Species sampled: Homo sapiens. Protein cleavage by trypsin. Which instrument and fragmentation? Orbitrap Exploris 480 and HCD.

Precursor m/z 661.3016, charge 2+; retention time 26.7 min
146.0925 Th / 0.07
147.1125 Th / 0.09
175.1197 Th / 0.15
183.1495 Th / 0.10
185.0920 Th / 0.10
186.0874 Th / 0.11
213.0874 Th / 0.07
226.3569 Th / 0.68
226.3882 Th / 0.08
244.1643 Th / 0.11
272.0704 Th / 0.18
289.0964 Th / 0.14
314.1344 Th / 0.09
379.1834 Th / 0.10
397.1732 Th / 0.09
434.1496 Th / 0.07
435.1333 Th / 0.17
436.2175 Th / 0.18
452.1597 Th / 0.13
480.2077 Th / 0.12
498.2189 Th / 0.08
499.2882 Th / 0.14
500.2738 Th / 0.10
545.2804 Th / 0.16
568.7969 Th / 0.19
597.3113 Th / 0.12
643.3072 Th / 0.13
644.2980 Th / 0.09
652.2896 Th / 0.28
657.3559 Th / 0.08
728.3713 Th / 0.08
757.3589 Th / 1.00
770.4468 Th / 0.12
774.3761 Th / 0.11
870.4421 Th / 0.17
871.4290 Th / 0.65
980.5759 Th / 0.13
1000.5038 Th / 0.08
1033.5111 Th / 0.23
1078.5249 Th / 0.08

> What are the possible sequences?
QC[Carbamidomethyl]YLPDNAQGR
Reliability: 99%

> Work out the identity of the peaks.
ion	m/z
y1+	175.1197
int. PD-CO	185.0920
int. NA	186.0874
int. PD	213.0874
b2-NH3+	272.0704
b2+	289.0964
y7++	379.1834
b3-H2O+	434.1496
b3-NH3+	435.1333
b3+	452.1597
y5+	545.2804
y7+	757.3589
y8+	870.4421
y9+	1033.5111